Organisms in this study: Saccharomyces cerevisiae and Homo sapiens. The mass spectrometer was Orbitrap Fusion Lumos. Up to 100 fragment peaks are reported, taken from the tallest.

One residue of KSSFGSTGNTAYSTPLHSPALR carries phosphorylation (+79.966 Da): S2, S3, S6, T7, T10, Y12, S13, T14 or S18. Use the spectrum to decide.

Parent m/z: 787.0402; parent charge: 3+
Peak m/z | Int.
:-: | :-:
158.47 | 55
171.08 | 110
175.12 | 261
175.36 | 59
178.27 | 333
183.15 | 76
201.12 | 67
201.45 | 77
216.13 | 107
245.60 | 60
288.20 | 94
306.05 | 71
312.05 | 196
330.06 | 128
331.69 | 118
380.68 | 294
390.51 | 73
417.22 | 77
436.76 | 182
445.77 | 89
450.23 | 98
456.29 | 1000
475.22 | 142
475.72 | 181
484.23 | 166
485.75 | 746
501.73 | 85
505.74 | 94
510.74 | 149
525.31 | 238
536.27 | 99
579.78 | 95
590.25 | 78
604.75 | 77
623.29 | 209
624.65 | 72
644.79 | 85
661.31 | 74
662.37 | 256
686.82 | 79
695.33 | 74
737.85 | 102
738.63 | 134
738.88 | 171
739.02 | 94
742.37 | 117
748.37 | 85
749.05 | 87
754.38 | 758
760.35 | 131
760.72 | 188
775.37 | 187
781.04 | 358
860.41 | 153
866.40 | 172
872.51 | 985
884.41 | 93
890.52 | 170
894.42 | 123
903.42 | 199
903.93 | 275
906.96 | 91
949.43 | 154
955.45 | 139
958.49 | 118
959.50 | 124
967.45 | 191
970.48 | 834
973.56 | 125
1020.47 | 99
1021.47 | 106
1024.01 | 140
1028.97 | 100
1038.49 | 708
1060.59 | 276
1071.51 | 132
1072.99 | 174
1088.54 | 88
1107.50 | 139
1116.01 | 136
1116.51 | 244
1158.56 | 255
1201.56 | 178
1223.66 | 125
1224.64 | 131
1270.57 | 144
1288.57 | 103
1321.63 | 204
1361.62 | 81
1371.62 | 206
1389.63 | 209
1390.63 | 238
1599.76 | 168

S18 is the site: KSSFGSTGNTAYSTPLHS[Phospho]PALR. Fits S18, not T14: y6++ at 380.68, y8++ at 485.75 and y8 at 970.48. Take y6++ at 380.68, y8++ at 485.75 and y8 at 970.48: this evidence fits S18 and not S13. The signal assigned to y6++ at 380.68, y8++ at 485.75 and y8 at 970.48 is compatible with S18 and not with Y12.

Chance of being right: 0.99
Peak annotations: y1 at 175.12; b2 at 216.13; y2 at 288.20; y6-H3PO4++ at 331.69; y6++ at 380.68; y8-H3PO4++ at 436.76; b4 at 450.23; y4 at 456.29; b10-H2O++ at 475.22; b10++ at 484.23; y8++ at 485.75; b11-H2O++ at 510.74; y5-H3PO4 at 525.31; y9++ at 536.27; y10++ at 579.78; y5 at 623.29; b13++ at 644.79; y11++ at 661.31; y6-H3PO4 at 662.37; b7 at 695.33; parent-H3PO4+++ at 754.38; y6 at 760.35; parent-H2O+++ at 781.04; b9 at 866.40; y8-H3PO4 at 872.51; b18-H3PO4++ at 903.42; b18-H3PO4++ isotope at 903.93; b10-H2O at 949.43; y18++ at 955.45; b10 at 967.45; y8 at 970.48; y9-H3PO4 at 973.56; b11-H2O at 1020.47; b11-NH3 at 1021.47; y19++ at 1028.97; b11 at 1038.49; y10-H3PO4 at 1060.59; y21-NH3++ at 1107.50; y21++ at 1116.01; y21++ isotope at 1116.51; y10 at 1158.56; b12 at 1201.56; y11-H3PO4 at 1223.66; y11-H3PO4 isotope at 1224.64; b13-H2O at 1270.57; b13 at 1288.57; y11 at 1321.63; a14 at 1361.62; b14-H2O at 1371.62; b14 at 1389.63; b14 isotope at 1390.63; b16 at 1599.76